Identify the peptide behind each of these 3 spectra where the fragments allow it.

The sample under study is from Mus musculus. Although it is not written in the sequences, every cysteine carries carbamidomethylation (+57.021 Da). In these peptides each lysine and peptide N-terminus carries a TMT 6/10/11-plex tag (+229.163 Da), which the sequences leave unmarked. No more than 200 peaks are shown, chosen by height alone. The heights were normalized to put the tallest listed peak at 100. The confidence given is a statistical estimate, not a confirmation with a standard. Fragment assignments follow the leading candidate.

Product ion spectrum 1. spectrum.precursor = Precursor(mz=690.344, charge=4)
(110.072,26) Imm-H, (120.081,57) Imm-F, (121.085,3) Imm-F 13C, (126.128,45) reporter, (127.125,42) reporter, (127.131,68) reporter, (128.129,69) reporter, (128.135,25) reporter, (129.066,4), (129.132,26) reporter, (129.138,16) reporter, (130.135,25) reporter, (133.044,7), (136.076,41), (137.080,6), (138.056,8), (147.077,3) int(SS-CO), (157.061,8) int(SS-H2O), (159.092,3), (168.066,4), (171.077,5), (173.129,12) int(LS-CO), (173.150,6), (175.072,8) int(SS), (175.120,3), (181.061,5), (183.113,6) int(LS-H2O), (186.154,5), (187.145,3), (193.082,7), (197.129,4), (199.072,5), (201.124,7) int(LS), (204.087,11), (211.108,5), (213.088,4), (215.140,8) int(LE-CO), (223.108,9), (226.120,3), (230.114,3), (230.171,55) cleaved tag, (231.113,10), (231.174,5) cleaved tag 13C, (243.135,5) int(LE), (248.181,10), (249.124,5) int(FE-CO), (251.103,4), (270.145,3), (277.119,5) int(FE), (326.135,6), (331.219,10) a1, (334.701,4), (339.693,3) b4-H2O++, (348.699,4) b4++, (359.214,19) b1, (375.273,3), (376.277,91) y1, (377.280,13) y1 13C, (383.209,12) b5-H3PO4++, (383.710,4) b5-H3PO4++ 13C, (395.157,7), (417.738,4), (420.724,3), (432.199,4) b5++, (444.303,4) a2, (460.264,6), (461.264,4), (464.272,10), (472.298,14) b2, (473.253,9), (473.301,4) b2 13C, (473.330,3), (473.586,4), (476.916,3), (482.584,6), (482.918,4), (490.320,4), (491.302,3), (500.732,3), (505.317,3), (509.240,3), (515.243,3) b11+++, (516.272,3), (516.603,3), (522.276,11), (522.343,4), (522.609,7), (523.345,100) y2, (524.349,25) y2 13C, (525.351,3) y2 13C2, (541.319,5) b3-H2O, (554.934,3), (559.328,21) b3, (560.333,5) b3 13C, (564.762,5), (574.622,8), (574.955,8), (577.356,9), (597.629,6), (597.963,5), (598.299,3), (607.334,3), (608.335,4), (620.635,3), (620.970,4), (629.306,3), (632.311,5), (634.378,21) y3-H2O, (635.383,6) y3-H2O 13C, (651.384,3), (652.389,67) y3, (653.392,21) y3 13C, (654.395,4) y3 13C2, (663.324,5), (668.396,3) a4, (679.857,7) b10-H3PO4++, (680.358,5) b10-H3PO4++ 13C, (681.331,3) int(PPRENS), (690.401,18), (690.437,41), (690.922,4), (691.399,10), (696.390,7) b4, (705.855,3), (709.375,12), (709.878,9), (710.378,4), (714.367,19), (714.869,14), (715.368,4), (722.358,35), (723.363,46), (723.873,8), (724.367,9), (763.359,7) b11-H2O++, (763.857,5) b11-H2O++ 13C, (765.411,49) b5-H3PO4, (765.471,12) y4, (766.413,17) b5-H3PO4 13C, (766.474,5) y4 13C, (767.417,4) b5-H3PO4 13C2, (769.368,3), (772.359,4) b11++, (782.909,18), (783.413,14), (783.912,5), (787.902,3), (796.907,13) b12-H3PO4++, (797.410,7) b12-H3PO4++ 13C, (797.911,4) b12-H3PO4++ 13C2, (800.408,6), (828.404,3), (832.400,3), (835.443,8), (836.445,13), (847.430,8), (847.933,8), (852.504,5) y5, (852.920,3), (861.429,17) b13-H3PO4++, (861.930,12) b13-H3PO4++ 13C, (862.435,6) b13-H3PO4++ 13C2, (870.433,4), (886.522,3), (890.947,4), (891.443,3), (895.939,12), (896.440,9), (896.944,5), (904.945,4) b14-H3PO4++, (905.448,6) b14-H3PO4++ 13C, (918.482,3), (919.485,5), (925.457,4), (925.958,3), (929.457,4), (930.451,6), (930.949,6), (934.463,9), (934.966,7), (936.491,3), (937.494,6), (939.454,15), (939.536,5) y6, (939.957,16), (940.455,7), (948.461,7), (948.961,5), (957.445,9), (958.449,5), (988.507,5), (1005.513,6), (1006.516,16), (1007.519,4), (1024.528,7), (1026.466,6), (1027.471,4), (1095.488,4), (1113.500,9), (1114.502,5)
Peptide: ELSHS[+79.9663]PPRENSFESSLEFK
ID confidence: firm, 99%
Chemical formula: C113[13C]8H187N28[15N]2O41P | Calculated monoisotopic mass: 2757.3417 Da | Intensity explained: 56% | Backbone bonds with an ion: 12 of 18 | Taxon: Mus musculus | Neutral mass: 2757.347 Da

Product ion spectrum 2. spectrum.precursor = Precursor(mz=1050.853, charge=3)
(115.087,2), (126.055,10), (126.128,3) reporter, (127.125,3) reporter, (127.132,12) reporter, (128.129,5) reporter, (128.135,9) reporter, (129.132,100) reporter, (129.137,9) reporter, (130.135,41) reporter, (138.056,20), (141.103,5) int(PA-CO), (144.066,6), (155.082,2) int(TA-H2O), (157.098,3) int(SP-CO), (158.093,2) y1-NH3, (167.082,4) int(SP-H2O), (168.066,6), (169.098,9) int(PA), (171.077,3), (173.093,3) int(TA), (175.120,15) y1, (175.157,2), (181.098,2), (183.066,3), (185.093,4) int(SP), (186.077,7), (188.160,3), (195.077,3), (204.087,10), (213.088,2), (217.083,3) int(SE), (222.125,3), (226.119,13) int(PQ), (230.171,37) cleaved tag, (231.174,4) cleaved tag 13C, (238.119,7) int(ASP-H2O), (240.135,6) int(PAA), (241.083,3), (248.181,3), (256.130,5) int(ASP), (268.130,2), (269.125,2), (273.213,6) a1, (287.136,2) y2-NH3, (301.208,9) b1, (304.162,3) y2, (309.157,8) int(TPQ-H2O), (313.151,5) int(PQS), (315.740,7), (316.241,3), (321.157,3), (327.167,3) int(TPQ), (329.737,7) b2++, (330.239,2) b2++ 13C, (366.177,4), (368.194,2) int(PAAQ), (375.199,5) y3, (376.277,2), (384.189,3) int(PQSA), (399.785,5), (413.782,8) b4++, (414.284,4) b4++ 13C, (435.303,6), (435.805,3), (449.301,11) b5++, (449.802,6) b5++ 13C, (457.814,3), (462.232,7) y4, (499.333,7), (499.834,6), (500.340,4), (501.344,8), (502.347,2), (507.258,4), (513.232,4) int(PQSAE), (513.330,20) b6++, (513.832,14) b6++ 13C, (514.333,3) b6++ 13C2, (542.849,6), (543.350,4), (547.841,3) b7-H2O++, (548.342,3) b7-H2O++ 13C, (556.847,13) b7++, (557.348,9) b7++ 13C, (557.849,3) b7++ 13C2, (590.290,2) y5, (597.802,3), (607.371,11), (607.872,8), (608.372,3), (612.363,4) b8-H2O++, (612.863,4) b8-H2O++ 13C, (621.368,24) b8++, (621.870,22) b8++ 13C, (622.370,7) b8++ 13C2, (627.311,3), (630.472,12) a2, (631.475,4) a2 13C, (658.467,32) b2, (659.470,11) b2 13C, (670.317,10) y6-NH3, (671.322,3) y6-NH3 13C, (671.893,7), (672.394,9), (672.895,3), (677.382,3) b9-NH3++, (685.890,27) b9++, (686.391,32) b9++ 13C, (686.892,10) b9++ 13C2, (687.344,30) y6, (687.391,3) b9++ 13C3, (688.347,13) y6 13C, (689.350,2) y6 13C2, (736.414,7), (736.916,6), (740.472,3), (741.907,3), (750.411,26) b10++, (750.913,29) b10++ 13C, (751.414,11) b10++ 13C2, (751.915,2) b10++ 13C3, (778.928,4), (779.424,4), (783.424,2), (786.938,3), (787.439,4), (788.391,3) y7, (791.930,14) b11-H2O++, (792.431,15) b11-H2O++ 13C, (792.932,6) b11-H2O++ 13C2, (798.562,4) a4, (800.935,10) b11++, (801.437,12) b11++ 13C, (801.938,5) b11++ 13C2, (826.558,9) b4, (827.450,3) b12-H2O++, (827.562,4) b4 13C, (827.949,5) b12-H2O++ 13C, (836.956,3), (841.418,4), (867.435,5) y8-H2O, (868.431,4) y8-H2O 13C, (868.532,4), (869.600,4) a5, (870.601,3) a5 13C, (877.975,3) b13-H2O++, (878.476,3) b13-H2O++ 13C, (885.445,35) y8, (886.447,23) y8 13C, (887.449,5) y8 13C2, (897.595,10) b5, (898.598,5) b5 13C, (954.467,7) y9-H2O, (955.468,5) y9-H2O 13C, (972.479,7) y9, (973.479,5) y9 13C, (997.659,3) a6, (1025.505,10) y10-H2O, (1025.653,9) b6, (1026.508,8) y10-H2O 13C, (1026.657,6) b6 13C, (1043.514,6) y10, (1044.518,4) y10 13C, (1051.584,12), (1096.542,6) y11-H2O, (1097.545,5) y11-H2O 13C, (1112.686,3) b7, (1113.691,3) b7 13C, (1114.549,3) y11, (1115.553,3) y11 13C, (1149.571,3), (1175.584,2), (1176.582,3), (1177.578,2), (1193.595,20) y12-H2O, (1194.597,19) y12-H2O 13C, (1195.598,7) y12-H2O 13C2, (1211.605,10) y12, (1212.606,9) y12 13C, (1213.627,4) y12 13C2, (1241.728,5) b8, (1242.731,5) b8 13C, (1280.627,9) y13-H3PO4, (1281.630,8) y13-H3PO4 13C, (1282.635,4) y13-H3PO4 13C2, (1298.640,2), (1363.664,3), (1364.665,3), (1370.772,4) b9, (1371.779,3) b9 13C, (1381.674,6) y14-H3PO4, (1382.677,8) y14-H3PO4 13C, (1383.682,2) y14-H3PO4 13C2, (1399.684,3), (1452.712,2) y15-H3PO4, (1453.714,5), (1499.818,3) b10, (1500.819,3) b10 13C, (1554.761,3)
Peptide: AKPAAQSEEETATS[+79.9663]PAASPTPQSAER
ID confidence: fair, 70%
Could also be: AKPAAQSEEETATSPAAS[+79.9663]PTPQSAER, speculative, 25%
The peaks do not settle the modification site.
Taxon: Mus musculus | Neutral mass: 3149.537 Da

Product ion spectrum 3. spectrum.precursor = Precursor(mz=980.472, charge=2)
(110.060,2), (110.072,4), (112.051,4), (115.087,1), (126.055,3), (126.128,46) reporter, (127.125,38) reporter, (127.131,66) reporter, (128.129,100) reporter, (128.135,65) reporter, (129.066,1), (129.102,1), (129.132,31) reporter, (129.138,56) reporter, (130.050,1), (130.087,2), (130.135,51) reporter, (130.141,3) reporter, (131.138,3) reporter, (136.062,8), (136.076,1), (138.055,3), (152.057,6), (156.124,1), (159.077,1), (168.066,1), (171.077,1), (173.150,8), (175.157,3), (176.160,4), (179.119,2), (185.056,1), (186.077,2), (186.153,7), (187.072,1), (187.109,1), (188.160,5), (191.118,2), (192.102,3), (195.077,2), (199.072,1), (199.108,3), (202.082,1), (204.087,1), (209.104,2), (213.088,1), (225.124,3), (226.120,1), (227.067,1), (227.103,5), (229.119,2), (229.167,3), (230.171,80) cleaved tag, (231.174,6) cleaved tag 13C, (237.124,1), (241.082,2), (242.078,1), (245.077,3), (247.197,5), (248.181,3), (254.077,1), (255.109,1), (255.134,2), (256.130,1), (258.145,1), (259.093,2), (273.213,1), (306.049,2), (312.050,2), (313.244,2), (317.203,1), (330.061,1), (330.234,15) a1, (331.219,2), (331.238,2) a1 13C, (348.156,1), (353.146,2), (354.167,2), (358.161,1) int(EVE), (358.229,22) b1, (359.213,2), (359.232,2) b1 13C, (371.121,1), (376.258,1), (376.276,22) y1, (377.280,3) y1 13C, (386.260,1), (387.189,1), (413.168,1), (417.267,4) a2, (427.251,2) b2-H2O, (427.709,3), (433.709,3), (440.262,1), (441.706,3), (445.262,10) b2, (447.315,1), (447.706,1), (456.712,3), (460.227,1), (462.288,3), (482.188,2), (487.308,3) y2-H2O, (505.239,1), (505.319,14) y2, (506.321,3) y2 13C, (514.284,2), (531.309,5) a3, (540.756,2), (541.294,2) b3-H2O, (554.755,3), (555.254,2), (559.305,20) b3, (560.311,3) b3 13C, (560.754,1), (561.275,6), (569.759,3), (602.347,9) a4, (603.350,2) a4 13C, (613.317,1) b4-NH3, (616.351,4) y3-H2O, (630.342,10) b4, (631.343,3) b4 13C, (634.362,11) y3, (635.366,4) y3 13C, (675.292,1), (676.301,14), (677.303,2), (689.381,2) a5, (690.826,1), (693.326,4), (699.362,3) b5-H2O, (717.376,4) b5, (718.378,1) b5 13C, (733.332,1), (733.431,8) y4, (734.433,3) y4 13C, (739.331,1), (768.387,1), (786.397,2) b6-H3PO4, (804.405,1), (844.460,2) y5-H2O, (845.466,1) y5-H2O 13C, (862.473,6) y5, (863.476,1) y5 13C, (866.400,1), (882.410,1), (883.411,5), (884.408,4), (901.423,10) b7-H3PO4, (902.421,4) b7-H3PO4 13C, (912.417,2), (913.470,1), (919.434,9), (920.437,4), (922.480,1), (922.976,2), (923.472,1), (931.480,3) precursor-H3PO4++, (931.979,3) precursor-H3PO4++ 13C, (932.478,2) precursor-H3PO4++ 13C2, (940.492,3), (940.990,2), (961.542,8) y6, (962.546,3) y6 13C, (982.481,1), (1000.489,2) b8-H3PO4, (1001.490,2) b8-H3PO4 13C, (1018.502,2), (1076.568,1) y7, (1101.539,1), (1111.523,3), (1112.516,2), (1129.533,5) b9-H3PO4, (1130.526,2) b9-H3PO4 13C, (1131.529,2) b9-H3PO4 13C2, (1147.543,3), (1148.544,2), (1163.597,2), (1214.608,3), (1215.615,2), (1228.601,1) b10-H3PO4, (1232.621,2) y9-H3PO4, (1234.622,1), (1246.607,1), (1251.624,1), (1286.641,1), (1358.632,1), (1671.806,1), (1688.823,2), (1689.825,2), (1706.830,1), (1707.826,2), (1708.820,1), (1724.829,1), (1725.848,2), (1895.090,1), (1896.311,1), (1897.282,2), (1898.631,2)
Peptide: QSNASS[+79.9663]DVEVEEK
ID confidence: fair, 75%
Could also be: QSNAS[+79.9663]SDVEVEEK, speculative, 25%
The peaks do not settle the modification site.
Taxon: Mus musculus | Neutral mass: 1958.929 Da